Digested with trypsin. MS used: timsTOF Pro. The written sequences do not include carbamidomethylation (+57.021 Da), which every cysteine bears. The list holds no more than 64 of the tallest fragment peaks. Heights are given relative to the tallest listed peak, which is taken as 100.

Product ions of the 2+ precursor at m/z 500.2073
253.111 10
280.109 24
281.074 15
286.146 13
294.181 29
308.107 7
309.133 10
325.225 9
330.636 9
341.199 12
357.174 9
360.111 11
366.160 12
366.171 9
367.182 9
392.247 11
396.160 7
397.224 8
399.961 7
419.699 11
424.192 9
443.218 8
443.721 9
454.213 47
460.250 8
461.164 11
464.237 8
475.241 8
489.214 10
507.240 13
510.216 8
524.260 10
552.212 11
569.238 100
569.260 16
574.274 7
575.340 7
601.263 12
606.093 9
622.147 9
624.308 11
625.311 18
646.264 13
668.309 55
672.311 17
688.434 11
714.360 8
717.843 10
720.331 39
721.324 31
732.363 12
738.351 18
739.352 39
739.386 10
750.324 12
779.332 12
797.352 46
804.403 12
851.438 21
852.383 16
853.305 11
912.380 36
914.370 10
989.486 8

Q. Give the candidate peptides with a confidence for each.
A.
#1 SDEVDCFK | 99%

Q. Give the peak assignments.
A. y2 = 294.181; y3 = 454.213; y4 = 569.238; y5 = 668.309; y6 = 797.352; y7 = 912.380; b7 = 853.305; y4-NH3 = 552.212

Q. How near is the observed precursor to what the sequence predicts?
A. The mass error is -1.5 ppm, as the calculated m/z is 500.2080.

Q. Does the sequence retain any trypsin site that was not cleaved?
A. Missed cleavages: none.